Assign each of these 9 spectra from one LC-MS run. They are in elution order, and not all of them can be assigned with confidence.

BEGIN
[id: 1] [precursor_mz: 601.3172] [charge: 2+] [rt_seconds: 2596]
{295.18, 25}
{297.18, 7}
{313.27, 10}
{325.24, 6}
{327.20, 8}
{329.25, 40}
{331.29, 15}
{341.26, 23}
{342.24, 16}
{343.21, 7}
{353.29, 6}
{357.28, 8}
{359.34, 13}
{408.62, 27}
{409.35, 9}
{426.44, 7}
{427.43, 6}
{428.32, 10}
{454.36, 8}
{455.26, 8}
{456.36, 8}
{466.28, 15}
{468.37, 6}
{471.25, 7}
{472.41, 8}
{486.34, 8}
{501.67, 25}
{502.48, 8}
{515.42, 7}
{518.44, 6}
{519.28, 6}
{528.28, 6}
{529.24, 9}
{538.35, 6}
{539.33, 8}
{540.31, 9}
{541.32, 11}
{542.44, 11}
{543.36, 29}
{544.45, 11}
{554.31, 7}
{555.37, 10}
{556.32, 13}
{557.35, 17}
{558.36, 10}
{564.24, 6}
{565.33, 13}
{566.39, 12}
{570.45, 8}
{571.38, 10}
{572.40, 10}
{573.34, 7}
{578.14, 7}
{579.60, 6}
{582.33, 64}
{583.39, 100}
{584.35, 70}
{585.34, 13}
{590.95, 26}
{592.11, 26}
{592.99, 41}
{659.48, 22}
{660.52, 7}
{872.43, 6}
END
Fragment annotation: none made
What it could be: no peptide assigned

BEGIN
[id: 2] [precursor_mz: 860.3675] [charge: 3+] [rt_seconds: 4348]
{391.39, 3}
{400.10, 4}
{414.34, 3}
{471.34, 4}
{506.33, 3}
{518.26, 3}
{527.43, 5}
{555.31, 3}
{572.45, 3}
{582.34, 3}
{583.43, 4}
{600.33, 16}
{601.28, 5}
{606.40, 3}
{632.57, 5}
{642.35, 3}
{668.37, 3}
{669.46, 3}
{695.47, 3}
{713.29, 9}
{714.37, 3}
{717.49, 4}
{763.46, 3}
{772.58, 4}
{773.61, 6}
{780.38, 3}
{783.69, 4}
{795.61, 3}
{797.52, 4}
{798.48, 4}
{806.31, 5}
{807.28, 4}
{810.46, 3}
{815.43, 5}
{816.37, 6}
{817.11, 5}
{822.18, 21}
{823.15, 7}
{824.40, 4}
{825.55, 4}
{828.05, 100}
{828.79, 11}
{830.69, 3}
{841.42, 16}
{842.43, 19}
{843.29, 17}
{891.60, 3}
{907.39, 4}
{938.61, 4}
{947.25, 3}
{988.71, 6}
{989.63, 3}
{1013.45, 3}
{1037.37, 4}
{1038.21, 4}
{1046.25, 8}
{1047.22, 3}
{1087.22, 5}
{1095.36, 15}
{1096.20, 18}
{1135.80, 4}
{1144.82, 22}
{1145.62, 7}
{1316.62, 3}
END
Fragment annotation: 506.33 (b4) | 583.43 (y10-H3PO4++) | 606.40 (y5) | 669.46 (b5) | 780.38 (b6-H2O) | 798.48 (b6) | 822.18 (b14-NH3++ or y7-H3PO4) | 828.05 (precursor-H3PO4+++) | 842.43 (y15-H3PO4++) | 891.60 (y15++) | 938.61 (b16-H3PO4++) | 1013.45 (b8) | 1046.25 (y18-H3PO4++ or b18-H3PO4++) | 1095.36 (b18++ or y18++) | 1144.82 (y19++) | 1316.62 (b11)
What it could be:
  YKVDYESQSTDTQNFS(+79.97)SESKR (low, 45%)
  YKVDYESQSTDTQNFSSES(+79.97)KR (very low, 30%)
  YKVDYESQSTDTQNFSS(+79.97)ESKR (very low, 20%)
These differ only in where the modification sits.
Taxon: Homo sapiens

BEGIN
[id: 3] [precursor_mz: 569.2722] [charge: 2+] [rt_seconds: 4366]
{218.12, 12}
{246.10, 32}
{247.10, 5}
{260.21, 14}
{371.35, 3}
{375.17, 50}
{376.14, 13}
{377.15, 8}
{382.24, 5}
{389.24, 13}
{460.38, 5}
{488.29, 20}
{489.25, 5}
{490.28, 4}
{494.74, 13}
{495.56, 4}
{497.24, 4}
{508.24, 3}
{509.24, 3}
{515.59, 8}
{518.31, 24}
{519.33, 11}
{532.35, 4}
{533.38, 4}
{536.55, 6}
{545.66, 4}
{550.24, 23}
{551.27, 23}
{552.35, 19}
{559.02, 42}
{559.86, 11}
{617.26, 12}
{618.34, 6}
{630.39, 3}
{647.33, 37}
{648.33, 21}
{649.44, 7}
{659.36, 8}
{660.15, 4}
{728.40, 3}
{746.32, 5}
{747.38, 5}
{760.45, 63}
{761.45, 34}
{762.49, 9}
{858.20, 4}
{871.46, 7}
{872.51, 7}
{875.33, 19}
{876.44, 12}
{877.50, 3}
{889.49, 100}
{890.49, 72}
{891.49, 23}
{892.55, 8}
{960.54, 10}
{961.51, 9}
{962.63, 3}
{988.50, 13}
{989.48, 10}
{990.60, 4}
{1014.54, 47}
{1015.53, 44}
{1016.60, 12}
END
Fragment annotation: 260.21 (y2) | 371.35 (y3-H2O) | 389.24 (y3) | 488.29 (y4) | 489.25 (y4 isotope) | 559.02 (precursor-H2O++) | 617.26 (y5) | 618.34 (y5 isotope) | 728.40 (y6-H2O) | 746.32 (y6) | 875.33 (y7) | 988.50 (y8-H2O)
What it could be:
  EMEEQ(+0.98)VEIK picked at isotope +2 (very low, 30%)
  M(+15.99)PPFC(+57.02)RNAK picked at isotope +1 (very low, 25%)

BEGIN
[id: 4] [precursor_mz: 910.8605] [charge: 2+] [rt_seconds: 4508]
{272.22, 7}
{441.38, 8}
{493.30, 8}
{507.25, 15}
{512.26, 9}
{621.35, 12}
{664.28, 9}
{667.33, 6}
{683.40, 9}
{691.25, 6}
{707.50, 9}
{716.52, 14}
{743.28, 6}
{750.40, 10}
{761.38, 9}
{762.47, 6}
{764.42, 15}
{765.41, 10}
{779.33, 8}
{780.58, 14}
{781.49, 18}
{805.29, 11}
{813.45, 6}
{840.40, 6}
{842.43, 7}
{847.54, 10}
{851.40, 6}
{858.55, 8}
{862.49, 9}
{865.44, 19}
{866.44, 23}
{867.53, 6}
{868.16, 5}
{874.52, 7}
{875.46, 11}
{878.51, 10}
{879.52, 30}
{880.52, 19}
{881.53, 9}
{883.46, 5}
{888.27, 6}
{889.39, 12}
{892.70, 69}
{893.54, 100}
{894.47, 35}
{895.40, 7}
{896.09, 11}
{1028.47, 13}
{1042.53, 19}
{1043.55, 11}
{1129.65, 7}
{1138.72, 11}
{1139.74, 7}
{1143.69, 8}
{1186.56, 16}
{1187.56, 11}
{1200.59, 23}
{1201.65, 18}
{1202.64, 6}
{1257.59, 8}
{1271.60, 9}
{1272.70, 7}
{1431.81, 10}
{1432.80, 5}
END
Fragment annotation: 507.25 (y4) | 621.35 (b5) | 707.50 (y6) | 716.52 (y13++) | 761.38 (b7-H2O) | 764.42 (y7) | 779.33 (b7) | 862.49 (y8-NH3) | 879.52 (y8) | 880.52 (y8 isotope) | 1042.53 (y9) | 1043.55 (y9 isotope) | 1143.69 (y10) | 1200.59 (y11) | 1201.65 (y11 isotope) | 1271.60 (y12) | 1272.70 (y12 isotope) | 1431.81 (y13) | 1432.80 (y13 isotope)
What it could be:
  EMEC(+57.02)AGTYDGSIDAC(+71.04)K (medium, 70%)

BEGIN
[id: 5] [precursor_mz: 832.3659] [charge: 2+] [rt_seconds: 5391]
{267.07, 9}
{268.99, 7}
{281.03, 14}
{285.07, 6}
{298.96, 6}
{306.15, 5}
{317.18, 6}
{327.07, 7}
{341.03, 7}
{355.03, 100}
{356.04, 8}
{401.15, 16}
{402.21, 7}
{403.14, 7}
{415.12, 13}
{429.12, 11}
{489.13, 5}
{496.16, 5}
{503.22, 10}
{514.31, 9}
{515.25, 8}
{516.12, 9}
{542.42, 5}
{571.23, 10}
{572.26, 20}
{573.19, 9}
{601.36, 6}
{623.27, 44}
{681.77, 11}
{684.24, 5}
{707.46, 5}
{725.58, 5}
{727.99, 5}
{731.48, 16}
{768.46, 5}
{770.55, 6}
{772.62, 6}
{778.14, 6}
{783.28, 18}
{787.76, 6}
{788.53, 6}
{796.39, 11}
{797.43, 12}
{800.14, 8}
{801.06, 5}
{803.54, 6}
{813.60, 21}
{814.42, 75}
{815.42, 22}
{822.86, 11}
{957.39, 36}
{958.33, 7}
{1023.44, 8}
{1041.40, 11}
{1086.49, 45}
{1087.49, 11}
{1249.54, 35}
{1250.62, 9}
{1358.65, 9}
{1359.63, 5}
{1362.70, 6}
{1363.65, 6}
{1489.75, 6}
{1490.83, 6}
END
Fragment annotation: 306.15 (y2) | 415.12 (b4) | 623.27 (y5) | 681.77 (y10++) | 707.46 (b6) | 731.48 (y11++) | 783.28 (y6) | 957.39 (y7) | 958.33 (y7 isotope) | 1023.44 (b8-H2O) | 1041.40 (b8) | 1086.49 (y8) | 1087.49 (y8 isotope) | 1249.54 (y9) | 1250.62 (y9 isotope) | 1358.65 (b11) | 1359.63 (b11 isotope)
What it could be:
  TTVLYEC(+71.04)C(+57.02)PGYMR (fairly high, 90%)
Formula: C71H110N18O22S3
Error: -1.9 ppm
Backbone bonds with an ion: 8 of 12
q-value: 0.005
Taxon: Homo sapiens
Order not shown by the fragments: P9-Y11, M12-R13

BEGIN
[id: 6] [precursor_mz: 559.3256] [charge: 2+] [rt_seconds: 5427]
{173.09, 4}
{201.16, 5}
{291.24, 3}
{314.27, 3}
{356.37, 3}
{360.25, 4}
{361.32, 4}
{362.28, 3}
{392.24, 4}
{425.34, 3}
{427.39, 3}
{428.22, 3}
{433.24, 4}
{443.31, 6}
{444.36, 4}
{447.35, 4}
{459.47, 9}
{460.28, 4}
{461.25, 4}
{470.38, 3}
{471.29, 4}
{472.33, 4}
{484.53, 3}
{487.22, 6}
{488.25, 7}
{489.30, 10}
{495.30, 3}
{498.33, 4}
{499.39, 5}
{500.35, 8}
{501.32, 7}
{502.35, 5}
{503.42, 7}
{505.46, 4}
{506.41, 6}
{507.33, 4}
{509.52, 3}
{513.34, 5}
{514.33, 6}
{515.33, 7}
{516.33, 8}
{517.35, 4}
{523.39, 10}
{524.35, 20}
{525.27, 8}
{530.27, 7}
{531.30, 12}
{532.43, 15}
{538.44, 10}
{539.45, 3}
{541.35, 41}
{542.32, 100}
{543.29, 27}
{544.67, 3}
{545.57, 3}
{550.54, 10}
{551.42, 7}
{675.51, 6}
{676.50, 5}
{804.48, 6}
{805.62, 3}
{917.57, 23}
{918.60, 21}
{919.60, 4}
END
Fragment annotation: 173.09 (a2) | 201.16 (b2) | 291.24 (y3) | 314.27 (b3) | 392.24 (y4) | 425.34 (b4-H2O) | 443.31 (b4) | 459.47 (y9++) | 487.22 (y5-H2O) | 488.25 (y5-NH3) | 538.44 (b5-H2O) | 539.45 (b5-H2O isotope) | 550.54 (precursor-H2O++) | 675.51 (y7) | 804.48 (y8) | 805.62 (y8 isotope) | 917.57 (y9)
What it could be:
  TVLELGITGSK (high, 99%)
Formula: C49H88N12O17
Error: -2.1 ppm
Backbone bonds with an ion: 5 of 10
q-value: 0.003
Taxon: Homo sapiens
Termini: one end was not made by the enzyme
Order not shown by the fragments: T1-V2, L5-I7, G9-K11

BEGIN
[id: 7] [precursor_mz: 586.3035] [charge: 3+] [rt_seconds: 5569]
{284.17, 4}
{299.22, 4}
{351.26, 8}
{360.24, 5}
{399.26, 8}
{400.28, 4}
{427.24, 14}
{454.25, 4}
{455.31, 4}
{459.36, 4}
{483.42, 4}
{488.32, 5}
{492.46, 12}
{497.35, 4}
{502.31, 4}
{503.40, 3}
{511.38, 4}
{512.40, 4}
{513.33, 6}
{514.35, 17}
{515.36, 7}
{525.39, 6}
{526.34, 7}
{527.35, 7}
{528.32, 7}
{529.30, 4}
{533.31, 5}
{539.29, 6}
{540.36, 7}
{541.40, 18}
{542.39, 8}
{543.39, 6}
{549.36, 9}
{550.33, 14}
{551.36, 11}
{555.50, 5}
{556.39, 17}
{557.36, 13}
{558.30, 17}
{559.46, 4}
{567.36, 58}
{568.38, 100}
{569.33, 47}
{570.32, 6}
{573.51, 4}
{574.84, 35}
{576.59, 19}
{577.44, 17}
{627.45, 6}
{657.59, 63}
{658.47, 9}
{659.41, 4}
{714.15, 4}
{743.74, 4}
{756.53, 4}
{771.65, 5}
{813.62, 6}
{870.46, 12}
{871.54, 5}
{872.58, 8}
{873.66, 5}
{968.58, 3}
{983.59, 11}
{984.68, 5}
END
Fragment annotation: 492.46 (y10++ or b9-H2O++) | 558.30 (y6 or b5) | 657.59 (b6) | 658.47 (b6 isotope) | 983.59 (y10) | 984.68 (y10 isotope)
What it could be:
  KDC(+57.02)GPVDTKVPGAGEPK picked at isotope +2 (very low, 35%)
  C(+57.02)HEVIGSSLLFIHDK picked at isotope +2 (very low, 15%)
The fragments do not clearly separate these candidates.

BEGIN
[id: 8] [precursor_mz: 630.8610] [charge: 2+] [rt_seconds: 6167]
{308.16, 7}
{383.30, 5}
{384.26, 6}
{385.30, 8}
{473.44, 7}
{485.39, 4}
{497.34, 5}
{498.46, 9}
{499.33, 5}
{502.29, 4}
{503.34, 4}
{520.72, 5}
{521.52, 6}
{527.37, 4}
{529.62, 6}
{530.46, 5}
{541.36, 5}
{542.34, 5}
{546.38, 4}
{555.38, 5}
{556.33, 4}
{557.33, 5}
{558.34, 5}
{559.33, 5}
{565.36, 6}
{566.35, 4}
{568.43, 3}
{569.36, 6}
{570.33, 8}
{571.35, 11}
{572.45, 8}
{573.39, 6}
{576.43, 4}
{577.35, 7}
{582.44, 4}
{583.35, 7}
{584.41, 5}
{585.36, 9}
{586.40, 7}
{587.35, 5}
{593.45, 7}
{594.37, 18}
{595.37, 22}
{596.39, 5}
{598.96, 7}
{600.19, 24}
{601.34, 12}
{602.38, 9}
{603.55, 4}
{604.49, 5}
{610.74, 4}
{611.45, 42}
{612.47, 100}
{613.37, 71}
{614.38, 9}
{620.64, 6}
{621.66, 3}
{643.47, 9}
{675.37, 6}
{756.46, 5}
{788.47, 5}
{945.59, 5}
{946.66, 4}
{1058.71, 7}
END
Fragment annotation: 555.38 (y5-NH3) | 571.35 (y11-H2O++) | 600.19 (b6-H2O) | 643.47 (y6) | 756.46 (y7) | 1058.71 (y10)
What it could be:
  TTSNTLAQLLAK (low, 50%)

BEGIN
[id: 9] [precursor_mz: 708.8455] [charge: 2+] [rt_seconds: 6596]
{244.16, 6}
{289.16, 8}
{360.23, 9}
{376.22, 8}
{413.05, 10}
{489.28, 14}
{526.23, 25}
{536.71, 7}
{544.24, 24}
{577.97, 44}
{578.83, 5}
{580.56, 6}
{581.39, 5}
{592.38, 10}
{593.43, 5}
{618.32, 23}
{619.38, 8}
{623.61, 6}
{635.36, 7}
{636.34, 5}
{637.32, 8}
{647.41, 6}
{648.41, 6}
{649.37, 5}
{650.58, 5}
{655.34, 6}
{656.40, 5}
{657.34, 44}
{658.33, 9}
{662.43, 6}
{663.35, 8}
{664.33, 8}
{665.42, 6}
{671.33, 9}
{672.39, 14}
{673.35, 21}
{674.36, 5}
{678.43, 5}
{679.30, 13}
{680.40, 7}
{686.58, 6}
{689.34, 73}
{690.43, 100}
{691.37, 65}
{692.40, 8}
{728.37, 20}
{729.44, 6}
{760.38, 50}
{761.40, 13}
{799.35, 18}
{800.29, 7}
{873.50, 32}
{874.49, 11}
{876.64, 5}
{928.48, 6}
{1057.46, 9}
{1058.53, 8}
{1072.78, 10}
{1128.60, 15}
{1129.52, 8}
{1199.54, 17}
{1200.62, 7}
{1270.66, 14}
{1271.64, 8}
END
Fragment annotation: 289.16 (y3) | 360.23 (y4) | 413.05 (b4-H2O) | 489.28 (y5) | 526.23 (b5-H2O) | 544.24 (b5) | 618.32 (y6) | 619.38 (y6 isotope) | 657.34 (b6) | 658.33 (b6 isotope) | 671.33 (y7-H2O) | 672.39 (y7-NH3) | 689.34 (y7) | 728.37 (b7) | 729.44 (b7 isotope) | 760.38 (y8) | 761.40 (y8 isotope) | 799.35 (b8) | 800.29 (b8 isotope) | 873.50 (y9) | 874.49 (y9 isotope) | 928.48 (b9) | 1057.46 (b10) | 1128.60 (b11) | 1129.52 (b11 isotope) | 1199.54 (b12) | 1200.62 (b12 isotope) | 1270.66 (b13) | 1271.64 (b13 isotope)
What it could be:
  (+27.99)-AEDSLLAAEEAAAK (fairly high, 85%)
Formula: C59H97N15O25
Error: -1.1 ppm
Backbone bonds with an ion: 9 of 13
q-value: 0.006
Taxon: Homo sapiens
Order not shown by the fragments: A1-L5

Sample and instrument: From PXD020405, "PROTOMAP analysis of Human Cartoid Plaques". Source organism: Homo sapiens. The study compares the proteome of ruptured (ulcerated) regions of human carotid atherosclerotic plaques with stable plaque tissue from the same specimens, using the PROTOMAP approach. Sample conditions: material: carotid atherosclerotic plaque tissue; clinical group: carotid atherosclerosis; method: SDS-PAGE in-gel tryptic digest, label-free LC-MS/MS; fraction: gel band 14. The proteins underwent trypsin digestion. Spectra were acquired by CID fragmentation. The fragment scans are low resolution (about ±0.5 m/z).